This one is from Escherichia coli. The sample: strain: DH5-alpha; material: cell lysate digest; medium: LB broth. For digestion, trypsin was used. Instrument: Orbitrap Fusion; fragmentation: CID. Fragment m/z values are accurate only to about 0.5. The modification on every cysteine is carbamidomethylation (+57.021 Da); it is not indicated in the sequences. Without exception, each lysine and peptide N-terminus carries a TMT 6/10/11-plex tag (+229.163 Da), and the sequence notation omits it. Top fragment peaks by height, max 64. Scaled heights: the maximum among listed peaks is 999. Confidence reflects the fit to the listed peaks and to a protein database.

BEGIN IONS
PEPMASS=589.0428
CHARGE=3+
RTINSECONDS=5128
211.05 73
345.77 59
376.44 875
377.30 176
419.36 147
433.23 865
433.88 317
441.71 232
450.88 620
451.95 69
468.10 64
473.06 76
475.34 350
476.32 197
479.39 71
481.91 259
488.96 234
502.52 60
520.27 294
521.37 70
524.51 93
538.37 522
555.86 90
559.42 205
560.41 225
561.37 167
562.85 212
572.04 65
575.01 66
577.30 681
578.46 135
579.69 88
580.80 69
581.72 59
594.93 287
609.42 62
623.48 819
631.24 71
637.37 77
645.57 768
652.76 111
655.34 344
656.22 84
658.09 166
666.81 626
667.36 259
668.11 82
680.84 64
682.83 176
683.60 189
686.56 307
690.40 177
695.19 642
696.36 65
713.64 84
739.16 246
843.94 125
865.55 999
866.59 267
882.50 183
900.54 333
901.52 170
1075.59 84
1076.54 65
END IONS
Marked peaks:
* 865.55 = b6
* 433.23 = y2
* 623.48 = b10^2
* 577.30 = y4
* 695.19 = b12^2
* 666.81 = b11^2
* 450.88 = y7^2
* 538.37 = b8^2
* 655.34 = b4
* 900.54 = y7
* 686.56 = b12-H2O^2
* 520.27 = y3
* 594.93 = b9^2
* 866.59 = b6 M+1
* 481.91 = b7^2
* 441.71 = y7-H2O^2
* 882.50 = y7-H2O
* 690.40 = y5
* 901.52 = y7 M+1
* 658.09 = b11-H2O^2
* 578.46 = y4 M+1
* 555.86 = y9^2
* 656.22 = b4 M+1
* 1075.59 = b8
* 637.37 = b4-H2O
* 521.37 = y3 M+1
* 1076.54 = b8 M+1
* 345.77 = y5^2
Ranked matches: {"LPSQPLPIIGSGK": "confident"}
PTMs: only the fixed ones
Chemical formula: C76[13C]8H143N17[15N]2O21
Bond coverage: 8 of 12
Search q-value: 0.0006
Measured neutral mass: 1764.107 Da
Order not shown by the fragments: L1-Q4, P5-L6